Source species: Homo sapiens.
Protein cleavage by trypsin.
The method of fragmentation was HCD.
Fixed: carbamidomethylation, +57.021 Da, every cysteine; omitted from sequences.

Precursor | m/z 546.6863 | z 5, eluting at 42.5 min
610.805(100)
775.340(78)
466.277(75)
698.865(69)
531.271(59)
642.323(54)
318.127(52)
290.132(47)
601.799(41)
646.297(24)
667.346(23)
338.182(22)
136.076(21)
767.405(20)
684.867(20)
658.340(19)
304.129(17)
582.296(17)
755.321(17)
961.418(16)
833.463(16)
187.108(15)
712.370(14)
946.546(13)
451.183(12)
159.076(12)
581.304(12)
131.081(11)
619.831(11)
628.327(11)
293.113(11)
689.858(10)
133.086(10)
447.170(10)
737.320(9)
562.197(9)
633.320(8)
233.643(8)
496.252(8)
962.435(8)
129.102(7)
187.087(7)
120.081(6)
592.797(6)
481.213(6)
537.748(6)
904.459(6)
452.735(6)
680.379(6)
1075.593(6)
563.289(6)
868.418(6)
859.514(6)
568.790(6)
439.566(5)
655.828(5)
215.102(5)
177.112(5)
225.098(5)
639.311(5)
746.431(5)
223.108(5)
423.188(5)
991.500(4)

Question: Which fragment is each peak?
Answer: 466.277: y3; 233.643: y3++; 581.304: y4; 680.379: y5; 767.405: y6; 904.459: y7; 452.735: y7++; 991.500: y8; 496.252: y8++; 582.296: y10++; 610.805: y11++; 667.346: y12++; 159.076: b2; 451.183: b4; 568.790: b11++; 642.323: b12++; 698.865: b13++; 129.102: y1-H2O; 563.289: y4-H2O; 601.799: y11-H2O++; 658.340: y12-H2O++; 304.129: b3-H2O; 633.320: b12-H2O++; 689.858: b13-H2O++; 131.081: a2; 423.188: a4; 187.108: int. SV; 215.102: int. VD; 225.098: int. SH; 293.113: int. YE; 120.081: immonium F; 136.076: immonium Y

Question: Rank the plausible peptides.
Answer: ASYESKGSRGLFILGTASHSVDYRK, very strong